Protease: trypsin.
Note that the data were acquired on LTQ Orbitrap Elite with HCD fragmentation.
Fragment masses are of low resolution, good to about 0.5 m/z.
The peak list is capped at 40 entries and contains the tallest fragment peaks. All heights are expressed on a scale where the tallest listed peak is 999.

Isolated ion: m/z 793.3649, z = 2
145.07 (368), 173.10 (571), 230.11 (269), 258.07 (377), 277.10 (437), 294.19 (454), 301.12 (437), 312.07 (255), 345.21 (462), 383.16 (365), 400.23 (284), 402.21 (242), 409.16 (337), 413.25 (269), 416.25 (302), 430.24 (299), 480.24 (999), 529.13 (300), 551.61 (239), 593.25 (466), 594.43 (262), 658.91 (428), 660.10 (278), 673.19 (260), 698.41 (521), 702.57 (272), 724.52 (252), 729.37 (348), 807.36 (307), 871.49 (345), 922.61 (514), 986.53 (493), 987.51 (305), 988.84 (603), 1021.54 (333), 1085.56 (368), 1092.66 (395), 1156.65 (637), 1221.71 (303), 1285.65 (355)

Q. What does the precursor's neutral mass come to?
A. Mass (neutral) 1584.715 Da, computed as (m/z − 1.00728) × 2.

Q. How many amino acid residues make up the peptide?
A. Its length is 14 residues.

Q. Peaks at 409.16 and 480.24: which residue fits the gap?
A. The gap amounts to 71.08; the matching residue is alanine (A) at residue mass 71.04.

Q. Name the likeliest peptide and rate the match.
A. TAQEAVDFMIADM[+15.9949]K
Confidence: 0.99
Other possibilities: none close

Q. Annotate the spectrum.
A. 145.07 a2; 173.10 b2; 294.19 y2; 301.12 b3; 402.21 a4; 409.16 y3; 413.25 b4-NH3; 430.24 b4; 480.24 y4; 593.25 y5; 724.52 y6; 871.49 y7; 986.53 y8; 987.51 y8 13C; 1085.56 y9; 1156.65 y10; 1285.65 y11

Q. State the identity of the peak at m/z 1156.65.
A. m/z 1156.65 is y10: the last 10 residues (AVDFMIADMK), charge 1+.

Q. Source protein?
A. Extracellular solute-binding protein family 1 (Ccel_2112, B8I424, Ruminiclostridium cellulolyticum), residues 429 to 442.

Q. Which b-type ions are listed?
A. b2, b3 and b4.